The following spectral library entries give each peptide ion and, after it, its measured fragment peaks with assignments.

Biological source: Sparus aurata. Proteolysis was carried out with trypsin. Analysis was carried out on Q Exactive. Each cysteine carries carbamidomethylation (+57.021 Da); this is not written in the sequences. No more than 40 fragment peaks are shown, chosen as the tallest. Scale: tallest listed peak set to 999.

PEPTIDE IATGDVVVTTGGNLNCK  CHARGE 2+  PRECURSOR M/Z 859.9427
129.102 165 y1-H2O
136.075 79
147.112 176 y1
159.112 113
175.118 125
187.106 118
201.122 76
229.117 95
244.091 329
260.195 90
274.101 144 internal-TGD
307.142 77 y2
315.165 107
343.160 71
345.139 75 internal-ATGD
357.175 92
373.170 76 internal-TGDV
421.184 93 y3
426.197 78
430.191 294
440.211 66 b5-H2O
444.207 111
515.280 70
543.275 132
588.284 123
621.291 74
762.356 144 y7
785.807 65
850.924 74 p-H2O²⁺
863.399 153 y8
870.450 75
908.402 280
964.447 293 y9
986.527 69
1063.514 390 y10
1078.506 72
1162.585 273 y11
1175.559 999
1358.612 138
1403.672 71
ID confidence: 0.99

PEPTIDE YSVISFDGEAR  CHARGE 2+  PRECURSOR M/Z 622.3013
86.097 999 immonium L/I
101.071 88
102.055 74 immonium E
110.071 177
120.081 228 immonium F
129.102 179
130.086 102
136.075 760 immonium Y
147.112 186
169.133 104
175.118 175 y1
183.112 99 internal-IS-H2O
185.164 144
187.107 89 internal-SV
197.128 85
200.139 320
201.123 90 internal-IS
207.112 149
223.107 153 a2
228.133 147
233.091 241 b2-H2O
246.155 152 y2
251.102 321 b2
303.664 79
332.158 330 b3-H2O
338.709 96
350.169 92 b3
410.202 93
432.218 280 y4
509.270 259
530.307 71
547.244 91 y5
676.411 407
694.313 157 y6
781.344 704 y7
810.410 113
849.445 106
894.427 448 y8
993.497 115 y9
1080.528 87 y10
ID confidence: 0.99

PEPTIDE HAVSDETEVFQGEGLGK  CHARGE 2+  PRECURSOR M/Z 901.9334
129.102 310 y1-H2O
130.086 82 y1-NH3
136.086 74
147.112 135 y1
181.107 329 a2
204.133 260 y2
209.102 999 b2
227.101 120
270.107 94
271.138 61
288.117 87
290.160 342 b3-H2O
298.138 97
308.170 242 b3
341.144 92
345.211 74
374.238 210 y4
381.174 77
490.247 64
510.226 116 b5
560.301 261 y6
639.269 84 b6
671.333 88 y7-NH3
688.358 95 y7
835.427 228 y8
851.346 68 b8-H2O
869.359 129 b8
892.921 105 p-H2O²⁺
934.493 103 y9
960.958 90
968.425 178 b9
1004.559 88
1085.542 80
1115.490 105 b10
1164.585 71 y11
1293.623 75 y12
1495.682 209 y14
1594.753 209 y15
1665.777 72 y16
1666.789 112 y16 isotope
ID confidence: 0.99

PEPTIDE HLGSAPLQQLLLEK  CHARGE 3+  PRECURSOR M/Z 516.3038
110.071 596 immonium H
120.080 733
129.101 425 y1-H2O
130.085 161 y1-NH3
136.075 314
143.117 87
147.112 365 y1
157.132 104
159.075 108 internal-SA
159.090 72
173.127 72
175.118 247
183.148 110 internal-PL-CO
185.163 72
187.143 74
199.179 177 internal-LL-CO
201.122 145
211.142 71 internal-PL
227.174 122 internal-LL
235.117 82
244.164 121
251.148 240 b2
258.143 87 y2-H2O
276.153 76 y2
282.148 262 b6²⁺
288.201 126
353.179 88
389.236 160 y3
443.258 79
448.227 358 b5-H2O
466.237 999 b5
502.321 140 y4
613.361 172
615.402 128 y5
676.372 166 b7
726.438 112 y6-NH3
743.462 117 y6
824.389 87
854.493 117 y7-NH3
871.519 76 y7
ID confidence: 0.99